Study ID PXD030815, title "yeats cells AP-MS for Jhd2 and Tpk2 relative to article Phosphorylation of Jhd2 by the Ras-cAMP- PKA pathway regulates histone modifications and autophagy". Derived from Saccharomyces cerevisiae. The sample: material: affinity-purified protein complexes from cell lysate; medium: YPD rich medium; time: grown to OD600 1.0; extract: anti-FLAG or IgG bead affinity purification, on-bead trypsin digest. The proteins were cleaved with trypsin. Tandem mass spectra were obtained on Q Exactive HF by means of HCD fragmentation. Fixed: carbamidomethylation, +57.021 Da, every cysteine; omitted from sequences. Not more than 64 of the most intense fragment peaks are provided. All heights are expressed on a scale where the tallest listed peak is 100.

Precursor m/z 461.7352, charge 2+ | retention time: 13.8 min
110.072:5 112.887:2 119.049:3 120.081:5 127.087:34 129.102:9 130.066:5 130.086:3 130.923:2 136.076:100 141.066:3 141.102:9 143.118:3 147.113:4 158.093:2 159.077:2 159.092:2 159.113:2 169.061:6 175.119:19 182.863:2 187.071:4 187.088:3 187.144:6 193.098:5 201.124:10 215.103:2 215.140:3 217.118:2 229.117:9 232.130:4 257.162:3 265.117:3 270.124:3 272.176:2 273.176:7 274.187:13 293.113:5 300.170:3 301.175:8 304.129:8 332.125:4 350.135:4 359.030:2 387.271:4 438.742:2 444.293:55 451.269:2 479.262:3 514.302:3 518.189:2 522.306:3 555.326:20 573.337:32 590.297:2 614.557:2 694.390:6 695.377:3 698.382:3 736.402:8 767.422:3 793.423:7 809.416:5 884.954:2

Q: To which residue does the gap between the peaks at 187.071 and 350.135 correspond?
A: Observed 163.064, residue mass 163.063, matched to tyrosine (Y).

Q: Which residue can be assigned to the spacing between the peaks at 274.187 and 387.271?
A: With a residue mass of 113.084, leucine or isoleucine (L/I) matches the gap of 113.084.

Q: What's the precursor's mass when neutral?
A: The calculation (m/z − 1.00728) × 2 returns 921.456 Da.

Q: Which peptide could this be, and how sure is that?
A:
- EGYEGLVR (prob. 99%)

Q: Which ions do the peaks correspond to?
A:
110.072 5 ?
112.887 2 ?
119.049 3 ?
120.081 5 ?
127.087 34 ?
129.102 9 ?
130.066 5 ?
130.086 3 ?
130.923 2 ?
136.076 100 imm. Y
141.066 3 ?
141.102 9 ?
143.118 3 ?
147.113 4 ?
158.093 2 y1-NH3
159.077 2 a2
159.092 2 ?
159.113 2 ?
169.061 6 b2-H2O
175.119 19 y1
182.863 2 ?
187.071 4 b2
187.088 3 ?
187.144 6 ?
193.098 5 ?
201.124 10 ?
215.103 2 ?
215.140 3 ?
217.118 2 ?
229.117 9 ?
232.130 4 ?
257.162 3 y2-NH3
265.117 3 internal YE-CO
270.124 3 ?
272.176 2 ?
273.176 7 ?
274.187 13 y2
293.113 5 internal YE
300.170 3 ?
301.175 8 ?
304.129 8 ?
332.125 4 b3-H2O
350.135 4 b3
359.030 2 ?
387.271 4 y3
438.742 2 ?
444.293 55 y4
451.269 2 ?
479.262 3 ?
514.302 3 ?
518.189 2 b5-H2O
522.306 3 ?
555.326 20 y5-H2O
573.337 32 y5
590.297 2 ?
614.557 2 ?
694.390 6 ?
695.377 3 ?
698.382 3 ?
736.402 8 y6
767.422 3 ?
793.423 7 y7
809.416 5 ?
884.954 2 ?

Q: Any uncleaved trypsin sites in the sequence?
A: The peptide contains none.

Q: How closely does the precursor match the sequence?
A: The calculated m/z is 461.7351, so the error is +0.3 ppm.

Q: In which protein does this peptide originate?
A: ATP-dependent 6-phosphofructokinase subunit beta (PFK2, P16862), residues 234 to 241.